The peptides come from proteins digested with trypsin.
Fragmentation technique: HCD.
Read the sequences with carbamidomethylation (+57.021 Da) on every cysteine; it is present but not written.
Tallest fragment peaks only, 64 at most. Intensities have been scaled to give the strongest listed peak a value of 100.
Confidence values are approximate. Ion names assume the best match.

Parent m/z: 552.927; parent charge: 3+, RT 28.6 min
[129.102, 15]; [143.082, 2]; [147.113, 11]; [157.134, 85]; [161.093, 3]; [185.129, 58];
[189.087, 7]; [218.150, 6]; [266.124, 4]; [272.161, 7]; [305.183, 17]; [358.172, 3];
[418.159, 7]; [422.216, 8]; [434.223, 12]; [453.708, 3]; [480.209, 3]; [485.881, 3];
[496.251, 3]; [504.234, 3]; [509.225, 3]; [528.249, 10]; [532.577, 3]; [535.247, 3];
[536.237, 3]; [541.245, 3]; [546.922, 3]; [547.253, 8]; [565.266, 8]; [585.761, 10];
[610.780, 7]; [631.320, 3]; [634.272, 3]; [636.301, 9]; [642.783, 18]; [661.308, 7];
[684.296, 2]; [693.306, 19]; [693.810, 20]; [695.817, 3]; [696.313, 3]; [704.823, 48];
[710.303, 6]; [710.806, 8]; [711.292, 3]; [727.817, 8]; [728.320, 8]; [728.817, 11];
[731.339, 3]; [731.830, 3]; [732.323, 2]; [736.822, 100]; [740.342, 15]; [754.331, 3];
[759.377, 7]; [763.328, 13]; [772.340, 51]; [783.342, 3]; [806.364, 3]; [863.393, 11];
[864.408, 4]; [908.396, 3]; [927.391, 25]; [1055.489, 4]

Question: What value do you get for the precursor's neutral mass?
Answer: The calculation (m/z − 1.00728) × 3 returns 1655.759 Da.

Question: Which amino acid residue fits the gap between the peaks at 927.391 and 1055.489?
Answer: Taking the difference yields 128.098, in agreement with lysine (K), residue mass 128.095.

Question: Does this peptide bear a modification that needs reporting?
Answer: Yes, namely oxidation on M10.

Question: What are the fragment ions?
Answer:
129.10 → y1-H2O
147.11 → y1
157.13 → a2
161.09 → int(ST-CO)
185.13 → b2
189.09 → int(ST)
218.15 → y2
272.16 → b3
305.18 → y3
358.17 → int(NDK)
418.16 → int(STND)
434.22 → y4
496.25 → y10-CH4SO++
528.25 → y10++
546.92 → precursor-H2O+++
547.25 → precursor-NH3+++
565.27 → y5
585.76 → y11++
610.78 → y12-CH4SO++
634.27 → y12-NH3++
636.30 → y6
642.78 → y12++
661.31 → y13-CH4SO++
684.30 → y13-H2O++
693.31 → y13++
693.81 → y13++ M+1
704.82 → y14-CH4SO++
727.82 → y14-H2O++
728.32 → y14-H2O++ M+1
728.82 → y14-H2O++ M+2
736.82 → y14++
740.34 → y15-CH4SO++
772.34 → y15++
783.34 → y7
863.39 → y9-CH4SO
927.39 → y9
1055.49 → y10

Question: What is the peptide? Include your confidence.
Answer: LASTNDKGSM(ox)AMESAK
Probability correct: 99%

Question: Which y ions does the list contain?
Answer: y1, y2, y3, y4, y5, y6, y7, y9, y10, y11, y12, y13, y14 and y15.